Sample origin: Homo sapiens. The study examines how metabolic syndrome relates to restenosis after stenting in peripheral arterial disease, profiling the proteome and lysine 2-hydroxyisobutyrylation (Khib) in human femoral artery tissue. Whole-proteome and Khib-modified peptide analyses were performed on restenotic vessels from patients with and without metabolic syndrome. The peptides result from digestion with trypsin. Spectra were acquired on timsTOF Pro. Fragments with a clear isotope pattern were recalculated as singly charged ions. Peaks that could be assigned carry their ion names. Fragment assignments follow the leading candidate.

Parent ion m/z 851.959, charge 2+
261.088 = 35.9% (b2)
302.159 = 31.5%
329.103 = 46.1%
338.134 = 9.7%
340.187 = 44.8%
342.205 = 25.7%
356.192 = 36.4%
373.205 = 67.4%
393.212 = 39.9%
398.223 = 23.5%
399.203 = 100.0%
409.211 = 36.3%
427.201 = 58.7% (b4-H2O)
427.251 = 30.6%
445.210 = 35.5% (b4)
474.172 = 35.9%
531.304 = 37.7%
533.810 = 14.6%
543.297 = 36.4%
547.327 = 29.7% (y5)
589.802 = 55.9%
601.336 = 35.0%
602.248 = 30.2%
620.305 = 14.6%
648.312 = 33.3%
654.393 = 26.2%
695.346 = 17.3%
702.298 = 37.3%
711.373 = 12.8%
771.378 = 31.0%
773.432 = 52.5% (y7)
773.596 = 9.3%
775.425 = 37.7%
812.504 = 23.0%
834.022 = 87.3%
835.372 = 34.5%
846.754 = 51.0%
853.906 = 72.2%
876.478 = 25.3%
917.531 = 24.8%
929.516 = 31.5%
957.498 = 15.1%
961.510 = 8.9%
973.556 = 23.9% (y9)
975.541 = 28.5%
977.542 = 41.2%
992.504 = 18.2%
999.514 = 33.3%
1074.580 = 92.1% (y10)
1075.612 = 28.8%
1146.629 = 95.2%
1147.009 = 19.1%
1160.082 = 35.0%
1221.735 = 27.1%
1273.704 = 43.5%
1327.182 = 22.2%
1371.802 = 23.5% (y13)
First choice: EMALLATSLPEGIMVK (confidence 90%)
Elemental formula: C75H131N17O23S2 | Calculated mass: 1701.9045 Da | Share of listed intensity explained: 17% | Protein match: (E3-independent) E2 ubiquitin-conjugating enzyme (UBE2O, Q9C0C9) | Position in protein: 961-976 | Neutral mass: 1701.903 Da